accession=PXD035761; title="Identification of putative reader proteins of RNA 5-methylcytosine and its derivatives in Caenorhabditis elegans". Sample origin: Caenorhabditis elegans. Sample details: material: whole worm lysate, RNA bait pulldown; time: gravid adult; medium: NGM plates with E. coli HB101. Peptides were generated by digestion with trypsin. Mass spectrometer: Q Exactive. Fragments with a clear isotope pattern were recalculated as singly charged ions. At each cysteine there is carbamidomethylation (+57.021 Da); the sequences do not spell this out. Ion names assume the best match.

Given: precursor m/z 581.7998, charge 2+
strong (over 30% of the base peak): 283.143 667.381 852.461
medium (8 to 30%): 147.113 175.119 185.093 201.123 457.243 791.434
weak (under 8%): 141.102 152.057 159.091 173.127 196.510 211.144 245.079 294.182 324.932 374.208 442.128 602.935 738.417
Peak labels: y1 (147.11); y2 (294.18); y3 (457.24); y5 (667.38); y6 (738.42); y7 (852.46); a2 (283.14); int. PI (211.14); int. PIY (374.21)
Possible identities:
1) YFNAPIYFK	confident, 99%
Calculated mass: 1161.5859 Da | Precursor mass error: -0.7 ppm | Matched intensity: 68% | From protein: Probable H/ACA ribonucleoprotein complex subunit 1-like protein (garr-1, Q9TYK1) | Location: 85-93 | Protein's organism: Caenorhabditis elegans | Precursor neutral mass: 1161.585 Da | Peptide ends: one end was not made by the enzyme